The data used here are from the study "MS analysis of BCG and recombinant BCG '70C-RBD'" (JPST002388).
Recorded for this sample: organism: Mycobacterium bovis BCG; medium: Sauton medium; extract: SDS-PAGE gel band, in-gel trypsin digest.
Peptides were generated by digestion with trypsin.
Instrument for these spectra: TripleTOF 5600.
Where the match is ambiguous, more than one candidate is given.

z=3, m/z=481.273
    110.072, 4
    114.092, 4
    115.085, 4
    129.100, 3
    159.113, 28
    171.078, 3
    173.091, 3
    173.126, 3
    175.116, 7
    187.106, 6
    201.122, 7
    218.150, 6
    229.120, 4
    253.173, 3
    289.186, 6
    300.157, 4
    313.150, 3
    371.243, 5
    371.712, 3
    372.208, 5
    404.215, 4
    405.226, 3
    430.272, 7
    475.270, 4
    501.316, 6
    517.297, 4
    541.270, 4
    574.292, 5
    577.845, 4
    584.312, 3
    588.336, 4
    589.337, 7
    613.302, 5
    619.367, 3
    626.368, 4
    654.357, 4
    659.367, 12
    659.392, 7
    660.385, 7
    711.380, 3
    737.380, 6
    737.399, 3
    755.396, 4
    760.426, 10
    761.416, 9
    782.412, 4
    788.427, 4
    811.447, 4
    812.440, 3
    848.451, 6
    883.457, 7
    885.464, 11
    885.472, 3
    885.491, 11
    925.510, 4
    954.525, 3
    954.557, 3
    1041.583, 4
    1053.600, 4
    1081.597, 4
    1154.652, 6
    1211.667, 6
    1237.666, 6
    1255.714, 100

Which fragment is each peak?
175.116 y1+ +R; 430.272 y4+ +GVV; 501.316 y5+ +A; 659.392 y7+ +GT; 788.427 y8+ +E; 885.472 y9+ +P; 1041.583 y10+ +R; 1154.652 y11+ +L; 577.845 y11++; 1255.714 y12+ +T; 187.106 b2+ +SV; 159.113 a2+; 475.270 precursor-H2O+++; 173.091 int TA; 371.243 int TLR

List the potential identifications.
SVTLRPEGTAGVVR (99%)
Probable co-eluting peptide: LSTAALDAAK (2+), giving 201.122 b2+; 218.150 y2+; 289.186 y3+; 404.215 y4+; 517.297 y5+; 588.336 y6+; 760.426 y8+